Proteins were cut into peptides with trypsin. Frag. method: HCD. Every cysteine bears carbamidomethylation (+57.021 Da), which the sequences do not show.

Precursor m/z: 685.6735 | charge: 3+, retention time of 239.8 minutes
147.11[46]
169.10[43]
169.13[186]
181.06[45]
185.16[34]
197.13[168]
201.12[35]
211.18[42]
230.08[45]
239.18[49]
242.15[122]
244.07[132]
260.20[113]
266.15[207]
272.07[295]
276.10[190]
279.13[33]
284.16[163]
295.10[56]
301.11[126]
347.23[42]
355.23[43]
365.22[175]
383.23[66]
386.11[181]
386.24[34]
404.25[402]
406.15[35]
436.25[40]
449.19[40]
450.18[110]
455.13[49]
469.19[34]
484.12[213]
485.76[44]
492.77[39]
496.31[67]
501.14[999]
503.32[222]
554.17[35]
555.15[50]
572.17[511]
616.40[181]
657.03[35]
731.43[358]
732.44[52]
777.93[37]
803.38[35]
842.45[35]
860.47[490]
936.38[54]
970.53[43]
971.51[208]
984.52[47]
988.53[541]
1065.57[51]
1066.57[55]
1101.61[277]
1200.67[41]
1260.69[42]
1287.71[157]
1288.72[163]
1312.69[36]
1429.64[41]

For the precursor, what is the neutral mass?
Computed: 2053.999 Da. Method: (m/z − 1.00728) × 3.

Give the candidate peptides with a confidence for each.
(pyro)-QCNDAPVSVLQEDIVGSLK, high

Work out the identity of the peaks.
147.11 (y1) | 260.20 (y2) | 347.23 (y3) | 404.25 (y4) | 503.32 (y5) | 616.40 (y6) | 731.43 (y7) | 860.47 (y8) | 988.53 (y9) | 1101.61 (y10) | 1200.67 (y11) | 1287.71 (y12) | 777.93 (y15++) | 272.07 (b2) | 386.11 (b3) | 501.14 (b4) | 572.17 (b5) | 386.24 (y4-H2O) | 842.45 (y8-H2O) | 971.51 (y9-NH3) | 485.76 (y9-H2O++) | 484.12 (b4-NH3) | 554.17 (b5-H2O) | 555.15 (b5-NH3) | 936.38 (b9-H2O) | 244.07 (a2) | 169.10 (internal AP) | 169.13 (internal PV-CO) | 197.13 (internal PV) | 201.12 (internal SL) | 230.08 (internal ND) | 242.15 (internal LQ) | 266.15 (internal PVS-H2O) | 284.16 (internal PVS) | 301.11 (internal NDA) | 383.23 (internal PVSV) | 496.31 (internal PVSVL) | 1288.72 (y12 isotope)

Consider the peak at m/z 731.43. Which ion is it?
You are looking at y7 at m/z 731.43, which corresponds to the last 7 residues (DIVGSLK), charge 1+.

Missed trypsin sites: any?
None were missed.

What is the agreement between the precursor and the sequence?
The m/z calculates to 685.6736, so the error is -0.2 ppm.

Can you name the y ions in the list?
y1, y2, y3, y4, y5, y6, y7, y8, y9, y10, y11, y12 and y15.